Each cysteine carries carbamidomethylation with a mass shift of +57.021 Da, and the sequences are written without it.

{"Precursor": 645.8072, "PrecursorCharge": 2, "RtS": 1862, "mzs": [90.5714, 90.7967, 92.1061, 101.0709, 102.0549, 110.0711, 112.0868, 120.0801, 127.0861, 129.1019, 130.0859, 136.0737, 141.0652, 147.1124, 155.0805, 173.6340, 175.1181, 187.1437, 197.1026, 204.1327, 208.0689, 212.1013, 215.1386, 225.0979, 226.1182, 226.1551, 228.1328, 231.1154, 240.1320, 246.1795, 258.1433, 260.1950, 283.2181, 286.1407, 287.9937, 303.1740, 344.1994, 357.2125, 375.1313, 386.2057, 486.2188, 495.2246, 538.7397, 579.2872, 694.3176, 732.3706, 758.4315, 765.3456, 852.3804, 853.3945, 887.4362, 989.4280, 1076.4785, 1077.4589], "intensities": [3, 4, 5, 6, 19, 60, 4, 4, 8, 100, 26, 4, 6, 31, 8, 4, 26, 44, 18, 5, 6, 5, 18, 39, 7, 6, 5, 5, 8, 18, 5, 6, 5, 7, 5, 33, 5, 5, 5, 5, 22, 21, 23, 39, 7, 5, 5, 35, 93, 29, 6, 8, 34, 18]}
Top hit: TLSHSADFEQR 99%
Molecular formula: C54H83N17O20
Intensity explained: 59%
Bond coverage: 8 of 10
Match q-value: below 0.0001
Order not fixed by the main ion series: T1-L2, F8-E9
Assigned peaks: 101.0709 -> Imm-Q | 102.0549 -> Imm-E | 110.0711 -> Imm-H | 112.0868 -> Imm-R-NH3 | 120.0801 -> Imm-F | 175.1181 -> y1 | 187.1437 -> a2 | 197.1026 -> internal-SH-CO | 215.1386 -> b2 | 225.0979 -> internal-SH | 303.1740 -> y2 | 486.2188 -> y8-H2O^2 | 495.2246 -> y8^2 | 538.7397 -> y9^2 | 579.2872 -> y4 | 694.3176 -> y5 | 765.3456 -> y6 | 852.3804 -> y7 | 1076.4785 -> y9

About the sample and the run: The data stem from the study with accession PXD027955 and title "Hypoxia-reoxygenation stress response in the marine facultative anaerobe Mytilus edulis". The sample originates from Mytilus edulis. Sample details: material: digestive gland mitochondria; extract: phosphoprotein enrichment; treatment: hypoxia-reoxygenation (10 min anoxia, 15 min reoxygenation). Digestion of the proteins employed trypsin. Acquisition was done on Q Exactive.